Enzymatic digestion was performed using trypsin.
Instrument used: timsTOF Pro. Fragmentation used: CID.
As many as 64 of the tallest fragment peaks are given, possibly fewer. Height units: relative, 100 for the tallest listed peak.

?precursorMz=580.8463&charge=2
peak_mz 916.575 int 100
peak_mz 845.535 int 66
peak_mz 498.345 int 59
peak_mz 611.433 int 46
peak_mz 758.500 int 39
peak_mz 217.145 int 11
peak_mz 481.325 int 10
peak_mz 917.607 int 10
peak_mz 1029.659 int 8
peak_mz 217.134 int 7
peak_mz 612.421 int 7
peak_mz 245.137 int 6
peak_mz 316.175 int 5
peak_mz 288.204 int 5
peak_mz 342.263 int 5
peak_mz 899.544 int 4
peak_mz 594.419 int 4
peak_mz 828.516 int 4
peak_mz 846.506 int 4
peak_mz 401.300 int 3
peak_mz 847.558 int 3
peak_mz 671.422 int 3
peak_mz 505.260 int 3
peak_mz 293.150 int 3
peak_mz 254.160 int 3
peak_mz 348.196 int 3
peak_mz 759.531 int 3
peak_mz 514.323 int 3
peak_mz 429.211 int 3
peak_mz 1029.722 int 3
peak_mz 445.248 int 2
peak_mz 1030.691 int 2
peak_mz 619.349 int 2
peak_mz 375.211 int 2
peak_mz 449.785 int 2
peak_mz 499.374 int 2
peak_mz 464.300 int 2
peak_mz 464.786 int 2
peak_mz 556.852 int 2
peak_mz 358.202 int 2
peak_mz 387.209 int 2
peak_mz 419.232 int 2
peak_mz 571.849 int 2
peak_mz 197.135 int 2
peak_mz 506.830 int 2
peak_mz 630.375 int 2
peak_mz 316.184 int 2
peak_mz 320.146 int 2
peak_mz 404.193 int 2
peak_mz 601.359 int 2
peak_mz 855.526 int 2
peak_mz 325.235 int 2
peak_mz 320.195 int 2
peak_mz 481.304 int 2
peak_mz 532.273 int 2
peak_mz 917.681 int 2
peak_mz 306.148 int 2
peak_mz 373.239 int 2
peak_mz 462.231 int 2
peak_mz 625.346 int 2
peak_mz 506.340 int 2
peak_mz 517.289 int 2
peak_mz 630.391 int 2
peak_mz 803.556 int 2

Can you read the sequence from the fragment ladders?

A precursor at m/z 580.8463 with charge 2+ means a neutral mass of 1159.678 Da.

For the y series, read from the C-terminus and start from water plus a proton (19.018):
y2 288.204: +269.186 = a gap that could be L/I + R
y4 498.345: +210.141 = a gap that could be L/I + P
y5 611.433: +113.088 = L/I
y6 758.500: +147.067 = F
y7 845.535: +87.035 = S
y8 916.575: +71.040 = A
y9 1029.659: +113.084 = L/I
Going from the last y ion to the whole peptide (MH+): 131.03 = M

Beginning at a proton (1.007), read the b ions from the N-terminus:
b2 245.137: +244.130 = a gap that could be F + P, or L/I + M
b3 316.175: +71.038 = A

These steps get as far as MLASFL{210.141}{269.186}, leaving the gaps open. Any L could be I.

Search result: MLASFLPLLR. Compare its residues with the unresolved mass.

- PL: calculated 210.137, observed 210.141
- LR: calculated 269.185, observed 269.186
Peptide mass: 1159.679 Da (calculated).

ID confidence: 99%
Fragment assignments: y2 = 288.20, y4 = 498.35, y5 = 611.43, y6 = 758.50, y7 = 845.54, y8 = 916.58, y9 = 1029.66, b2 = 245.14, b3 = 316.18, y4-NH3 = 481.33, y7-NH3 = 828.52, y8-NH3 = 899.54, y8-H2O(2+) = 449.79, b5-H2O = 532.27, precursor-H2O(2+) = 571.85, int. ASF = 306.15, int. SFL = 348.20, int. LASF = 419.23, int. SFLP = 445.25